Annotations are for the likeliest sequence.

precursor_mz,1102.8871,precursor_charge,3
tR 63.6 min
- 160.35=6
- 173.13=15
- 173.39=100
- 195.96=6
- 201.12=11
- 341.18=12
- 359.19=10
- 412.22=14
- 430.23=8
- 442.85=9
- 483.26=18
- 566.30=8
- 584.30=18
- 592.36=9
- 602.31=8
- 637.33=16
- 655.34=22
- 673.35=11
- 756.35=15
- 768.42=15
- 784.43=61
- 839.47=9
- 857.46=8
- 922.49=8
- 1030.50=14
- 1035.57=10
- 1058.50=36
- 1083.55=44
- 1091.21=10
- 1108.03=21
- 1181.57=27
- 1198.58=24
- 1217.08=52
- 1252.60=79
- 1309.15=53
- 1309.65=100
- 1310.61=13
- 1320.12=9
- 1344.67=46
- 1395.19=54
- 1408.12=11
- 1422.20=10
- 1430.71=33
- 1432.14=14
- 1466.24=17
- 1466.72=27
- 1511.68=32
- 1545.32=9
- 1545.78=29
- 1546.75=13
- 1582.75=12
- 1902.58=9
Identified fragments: none
Candidates: unassigned

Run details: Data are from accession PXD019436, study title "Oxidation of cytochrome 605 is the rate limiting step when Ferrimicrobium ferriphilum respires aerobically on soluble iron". Sample origin: Ferrimicrobium acidiphilum DSM 19497. Recorded for this sample: run type: fraction series; strain: DSM 19497; material: cells; fraction: basic reverse phase fraction 07. The digesting enzyme was trypsin. Acquired on Orbitrap Fusion with HCD.